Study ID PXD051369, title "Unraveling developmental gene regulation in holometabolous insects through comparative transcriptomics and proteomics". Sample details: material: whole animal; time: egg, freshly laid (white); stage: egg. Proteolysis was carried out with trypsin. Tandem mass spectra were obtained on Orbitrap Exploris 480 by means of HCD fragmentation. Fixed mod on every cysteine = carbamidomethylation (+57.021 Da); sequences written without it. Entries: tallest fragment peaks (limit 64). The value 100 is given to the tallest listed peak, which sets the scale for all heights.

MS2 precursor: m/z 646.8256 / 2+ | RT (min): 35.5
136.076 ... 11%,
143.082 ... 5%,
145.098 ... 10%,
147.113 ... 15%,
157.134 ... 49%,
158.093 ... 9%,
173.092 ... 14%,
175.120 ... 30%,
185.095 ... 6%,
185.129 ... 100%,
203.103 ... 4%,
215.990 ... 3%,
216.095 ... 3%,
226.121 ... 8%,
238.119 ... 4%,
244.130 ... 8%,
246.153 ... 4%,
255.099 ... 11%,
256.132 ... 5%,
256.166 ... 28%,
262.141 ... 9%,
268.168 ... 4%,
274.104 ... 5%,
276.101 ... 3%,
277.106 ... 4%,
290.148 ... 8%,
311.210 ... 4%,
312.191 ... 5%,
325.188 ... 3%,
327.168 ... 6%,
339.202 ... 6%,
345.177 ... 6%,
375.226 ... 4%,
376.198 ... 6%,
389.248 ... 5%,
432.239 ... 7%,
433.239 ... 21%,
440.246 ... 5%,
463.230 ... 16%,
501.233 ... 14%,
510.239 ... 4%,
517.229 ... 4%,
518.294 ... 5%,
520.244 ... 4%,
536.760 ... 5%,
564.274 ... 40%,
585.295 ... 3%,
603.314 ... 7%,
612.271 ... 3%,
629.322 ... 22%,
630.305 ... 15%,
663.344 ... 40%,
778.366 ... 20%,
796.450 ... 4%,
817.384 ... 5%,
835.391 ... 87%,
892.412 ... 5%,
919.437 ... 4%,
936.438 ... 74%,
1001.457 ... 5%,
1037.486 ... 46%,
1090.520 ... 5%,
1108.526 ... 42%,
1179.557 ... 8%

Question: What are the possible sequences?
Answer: LAATTGDVTSSNR - 0.99

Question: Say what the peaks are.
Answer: internal AA at 143.082 | internal AT-28 at 145.098 | a2 at 157.134 | y1-17 at 158.093 | internal AT at 173.092 | y1 at 175.120 | b2 at 185.129 | internal TT at 203.103 | internal AAT-18 at 226.121 | internal AAT at 244.130 | b3 at 256.166 | internal TGD at 274.104 | b4-18 at 339.202 | internal AATT at 345.177 | y3 at 376.198 | b5-18 at 440.246 | y4 at 463.230 | y10-18^2+ at 510.239 | y5 at 564.274 | b7 at 630.305 | y6 at 663.344 | y7 at 778.366 | y8-18 at 817.384 | y8 at 835.391 | y9 at 936.438 | y10 at 1037.486 | y11-18 at 1090.520 | y11 at 1108.526 | y12 at 1179.557

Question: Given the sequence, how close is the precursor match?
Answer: theoretical_mz=646.8257; error=-0.1 ppm.